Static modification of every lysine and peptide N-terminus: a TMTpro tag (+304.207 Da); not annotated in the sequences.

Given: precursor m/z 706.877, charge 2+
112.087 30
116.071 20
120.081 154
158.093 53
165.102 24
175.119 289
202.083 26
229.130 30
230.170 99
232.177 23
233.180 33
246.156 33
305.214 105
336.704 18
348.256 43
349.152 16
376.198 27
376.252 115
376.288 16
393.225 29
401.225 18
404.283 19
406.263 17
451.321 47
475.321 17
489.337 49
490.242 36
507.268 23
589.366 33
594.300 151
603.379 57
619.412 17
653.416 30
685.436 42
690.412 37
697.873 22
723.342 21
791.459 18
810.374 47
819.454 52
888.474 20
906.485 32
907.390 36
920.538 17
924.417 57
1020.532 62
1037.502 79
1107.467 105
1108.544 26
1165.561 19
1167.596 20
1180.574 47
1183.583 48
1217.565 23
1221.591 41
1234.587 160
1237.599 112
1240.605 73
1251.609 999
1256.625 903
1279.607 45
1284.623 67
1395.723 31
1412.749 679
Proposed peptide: ALNSESNFAR
Est. probability: 99%
PTMs: only the fixed ones; Formula: C54[13C]7H98N16[15N]2O20; Calculated monoisotopic mass: 1411.7380 Da; Share of listed intensity explained: 43%; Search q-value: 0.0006; Organism: Homo sapiens
Peak annotations:
  175.12 y1
  246.16 y2
  393.23 y3
  507.27 y4
  594.30 y5
  723.34 y6
  810.37 y7
  924.42 y8
  1037.50 y9
  376.25 b1
  489.34 b2
  603.38 b3
  690.41 b4
  819.45 b5
  906.49 b6
  1020.53 b7
  1167.60 b8
  158.09 y1-NH3
  229.13 y2-NH3
  376.20 y3-NH3
  490.24 y4-NH3
  907.39 y8-NH3
  888.47 b6-H2O
  348.26 a1
  791.46 a5
  697.87 parent-H2O++
  1412.75 parent
  349.15 internal SNF
  112.09 Imm-R-NH3
  120.08 Imm-F
  305.21 tag ion

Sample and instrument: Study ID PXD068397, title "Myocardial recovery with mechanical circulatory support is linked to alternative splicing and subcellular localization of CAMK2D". Derived from Homo sapiens. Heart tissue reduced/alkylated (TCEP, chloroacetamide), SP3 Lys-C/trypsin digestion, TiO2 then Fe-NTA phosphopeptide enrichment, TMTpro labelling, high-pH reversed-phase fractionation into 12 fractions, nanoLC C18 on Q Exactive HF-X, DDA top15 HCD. The digesting enzyme was trypsin. Mass spectrometer used: Q Exactive HF-X. Processing: isotope clusters collapsed and converted to charge 1; other peaks left as measured.